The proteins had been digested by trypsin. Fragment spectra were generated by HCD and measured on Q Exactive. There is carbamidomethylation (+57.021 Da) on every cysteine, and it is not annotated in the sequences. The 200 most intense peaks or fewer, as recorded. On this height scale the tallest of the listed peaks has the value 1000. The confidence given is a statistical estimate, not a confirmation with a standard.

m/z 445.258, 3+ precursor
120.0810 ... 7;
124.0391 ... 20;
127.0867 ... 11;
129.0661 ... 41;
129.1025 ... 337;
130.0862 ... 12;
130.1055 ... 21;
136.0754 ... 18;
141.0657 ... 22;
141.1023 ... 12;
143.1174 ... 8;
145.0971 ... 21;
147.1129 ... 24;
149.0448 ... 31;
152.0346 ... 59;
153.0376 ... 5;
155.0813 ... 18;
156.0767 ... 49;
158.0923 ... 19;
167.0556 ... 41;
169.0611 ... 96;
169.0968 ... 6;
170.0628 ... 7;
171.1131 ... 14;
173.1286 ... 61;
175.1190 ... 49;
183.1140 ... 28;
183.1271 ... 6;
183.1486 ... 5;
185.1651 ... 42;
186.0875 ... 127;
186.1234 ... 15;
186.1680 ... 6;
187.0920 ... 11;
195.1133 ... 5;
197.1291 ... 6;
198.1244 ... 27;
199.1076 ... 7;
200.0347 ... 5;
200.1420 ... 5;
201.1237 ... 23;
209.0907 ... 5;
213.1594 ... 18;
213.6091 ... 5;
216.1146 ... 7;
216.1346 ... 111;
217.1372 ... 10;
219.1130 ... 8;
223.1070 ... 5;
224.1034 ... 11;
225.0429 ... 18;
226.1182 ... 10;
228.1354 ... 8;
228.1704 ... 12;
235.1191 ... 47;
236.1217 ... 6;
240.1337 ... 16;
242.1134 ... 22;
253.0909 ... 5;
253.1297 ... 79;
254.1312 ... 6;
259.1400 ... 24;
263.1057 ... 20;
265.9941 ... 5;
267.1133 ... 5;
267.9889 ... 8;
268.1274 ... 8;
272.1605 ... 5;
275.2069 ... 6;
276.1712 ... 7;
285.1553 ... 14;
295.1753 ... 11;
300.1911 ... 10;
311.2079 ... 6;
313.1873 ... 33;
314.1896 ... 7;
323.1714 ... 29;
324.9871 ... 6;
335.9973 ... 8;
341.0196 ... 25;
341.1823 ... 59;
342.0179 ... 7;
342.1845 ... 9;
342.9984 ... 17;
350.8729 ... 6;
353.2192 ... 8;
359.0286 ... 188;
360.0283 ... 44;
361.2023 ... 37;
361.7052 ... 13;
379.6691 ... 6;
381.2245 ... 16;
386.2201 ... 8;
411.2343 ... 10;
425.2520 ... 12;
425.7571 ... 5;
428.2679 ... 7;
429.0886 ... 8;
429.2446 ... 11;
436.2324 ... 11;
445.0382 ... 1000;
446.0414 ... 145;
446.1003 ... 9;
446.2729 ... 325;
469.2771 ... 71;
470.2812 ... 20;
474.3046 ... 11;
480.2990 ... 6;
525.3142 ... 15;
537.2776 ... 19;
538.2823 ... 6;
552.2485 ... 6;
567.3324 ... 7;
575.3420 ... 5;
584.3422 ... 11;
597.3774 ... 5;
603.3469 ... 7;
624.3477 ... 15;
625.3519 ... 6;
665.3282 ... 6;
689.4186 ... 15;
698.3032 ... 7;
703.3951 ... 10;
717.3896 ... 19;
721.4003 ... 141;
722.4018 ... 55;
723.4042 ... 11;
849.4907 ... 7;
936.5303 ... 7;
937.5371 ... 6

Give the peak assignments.
156.0767 [y1 +H], 253.1297 [y2 +P], 381.2245 [y3 +K], 480.2990 [y4 +V], 567.3324 [y5 +S], 624.3477 [y6 +G], 721.4003 [y7 +P], 361.2023 [y7^2], 849.4907 [y8 +K], 425.2520 [y8^2], 936.5303 [y9 +S], 525.3142 [y10^2 +L], 186.0875 [b2 +GQ], 285.1553 [b3 +V], 235.1191 [y2-18], 703.3951 [y7-18], 169.0611 [b2-17], 268.1274 [b3-17], 158.0923 [a2], 224.1034 [int(PGS-18)], 242.1134 [int(PGS)], 295.1753 [int(SKP-18)], 300.1911 [int(VLS)], 313.1873 [int(SKP)], 341.1823 [int(PGSV)], 469.2771 [int(PGSVK)], 170.0628 [b2-17 M+1], 187.0920 [b2 M+1], 236.1217 [y2-18 M+1], 254.1312 [y2 M+1], 314.1896 [int(SKP) M+1], 342.1845 [int(PGSV) M+1], 361.7052 [y7^2 M+1], 425.7571 [y8^2 M+1], 470.2812 [int(PGSVK) M+1], 625.3519 [y6 M+1], 722.4018 [y7 M+1], 723.4042 [y7 M+2], 937.5371 [y9 M+1]

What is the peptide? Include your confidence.
GQVLSKPGSVKPH (99%)

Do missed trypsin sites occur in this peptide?
None.

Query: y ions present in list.
y1, y2, y3, y4, y5, y6, y7, y8, y9 and y10.